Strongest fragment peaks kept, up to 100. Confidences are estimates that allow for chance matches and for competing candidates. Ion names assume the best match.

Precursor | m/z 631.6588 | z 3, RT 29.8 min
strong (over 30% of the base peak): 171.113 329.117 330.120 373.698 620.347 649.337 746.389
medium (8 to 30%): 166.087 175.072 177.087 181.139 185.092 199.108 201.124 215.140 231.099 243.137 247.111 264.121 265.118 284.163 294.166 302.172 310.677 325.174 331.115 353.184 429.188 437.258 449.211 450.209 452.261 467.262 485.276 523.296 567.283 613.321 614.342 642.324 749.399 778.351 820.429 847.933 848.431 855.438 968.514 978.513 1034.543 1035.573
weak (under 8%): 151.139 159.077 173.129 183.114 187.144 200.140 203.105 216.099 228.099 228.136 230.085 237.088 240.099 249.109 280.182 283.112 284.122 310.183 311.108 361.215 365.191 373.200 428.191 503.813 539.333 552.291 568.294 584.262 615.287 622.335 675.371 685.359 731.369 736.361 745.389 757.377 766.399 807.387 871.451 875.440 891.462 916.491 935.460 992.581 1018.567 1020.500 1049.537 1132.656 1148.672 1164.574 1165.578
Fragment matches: y1+ (181.139), y2+ (310.183), y4+ (452.261), y5+ (523.296), y6+ (620.347), y6++ (310.677), y7+ (749.399), y8+ (820.429), y9+ (891.462), y10+ (978.513), y11+ (1049.537), y12+ (1164.574), y17++ (847.933), b2+ (199.108), y7-H2O+ (731.369), a2+ (171.113), y17++ iso1 (848.431)
Leading candidate: TPPDSVK[Label:2H(4)]DASAAEPAAAER[Label:13C(6)]
Confidence: 99%
PTMs: a SILAC label on K7 and a heavy SILAC label on R19
Precursor error: +1.3 ppm
Explained intensity: 22%
Bonds covered: 12 of 18
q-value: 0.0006
Source protein: Zinc finger HIT domain-containing protein 2 (ZNHIT2, Q9UHR6)
Protein positions: 161-179
Organism: Homo sapiens
Order not fixed by the main ion series: T1-P2, P3-K7

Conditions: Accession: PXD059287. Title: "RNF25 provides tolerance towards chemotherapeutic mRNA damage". The origin of the sample is Homo sapiens. The study asks how cells tolerate RNA damage caused by the chemotherapeutic nucleoside analogue azacytidine, and identifies RNF25 as a resistance factor and GCN1/GCN2 as mediators of the integrated stress response. Triple-SILAC-labelled HAP1 cells of different genotypes (control AAVS, RNF25, GCN1 or GCN2 knockout) were treated with cytidine or azacytidine for 4 hours. Labels were pooled, and ubiquitylome (diGly) and phosphoproteome enrichments were analysed. SILAC HAP1 lysates (RIPA, 500 mM NaCl, sonication) pooled 1:1:1, acetone precipitated, trypsin digested; diGly antibody or TiO2 enrichment, SCX fractionation, StageTips; nanoLC C18 55 cm, DDA top15 HCD on Orbitrap. Sample conditions: strain: HAP1; material: cells; dose: 5 µM; time: 4 hours; extract: diGly (ubiquitin remnant) peptide enrichment. Enzymatic digestion was performed using trypsin. Acquisition: HCD on Q Exactive Plus.